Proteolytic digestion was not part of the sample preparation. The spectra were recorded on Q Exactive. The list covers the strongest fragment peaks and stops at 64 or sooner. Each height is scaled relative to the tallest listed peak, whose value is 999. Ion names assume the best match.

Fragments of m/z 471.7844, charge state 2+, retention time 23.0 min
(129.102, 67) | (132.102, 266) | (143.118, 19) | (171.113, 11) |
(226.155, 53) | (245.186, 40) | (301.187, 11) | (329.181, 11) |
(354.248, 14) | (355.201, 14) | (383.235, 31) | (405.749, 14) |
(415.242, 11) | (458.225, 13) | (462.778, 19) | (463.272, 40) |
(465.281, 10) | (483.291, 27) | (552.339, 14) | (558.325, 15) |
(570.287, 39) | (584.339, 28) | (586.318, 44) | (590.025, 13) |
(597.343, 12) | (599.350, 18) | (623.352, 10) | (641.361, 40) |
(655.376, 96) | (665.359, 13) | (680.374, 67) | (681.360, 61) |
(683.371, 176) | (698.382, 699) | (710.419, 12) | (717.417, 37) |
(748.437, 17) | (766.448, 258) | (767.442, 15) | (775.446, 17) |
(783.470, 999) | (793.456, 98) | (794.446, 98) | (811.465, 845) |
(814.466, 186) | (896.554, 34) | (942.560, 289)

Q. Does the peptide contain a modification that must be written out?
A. None.

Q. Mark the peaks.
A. 132.102 -> y1, 245.186 -> y2, 717.417 -> y7, 814.466 -> y8, 226.155 -> b2, 354.248 -> b3, 483.291 -> b4, 584.339 -> b5, 641.361 -> b6, 698.382 -> b7, 811.465 -> b8, 465.281 -> b4-H2O, 623.352 -> b6-H2O, 680.374 -> b7-H2O, 681.360 -> b7-NH3, 793.456 -> b8-H2O, 794.446 -> b8-NH3, 783.470 -> a8, 462.778 -> parent-H2O++, 463.272 -> parent-NH3++, 942.560 -> parent, 143.118 -> int(GI-CO), 171.113 -> int(GI), 329.181 -> int(TGGI), 570.287 -> int(PKETGG)

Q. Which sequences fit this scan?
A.
  KPKETGGIL 0.99

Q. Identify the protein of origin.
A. Chloride channel CLIC-like protein 1 (CLCC1, Q96S66), residues 470 to 478.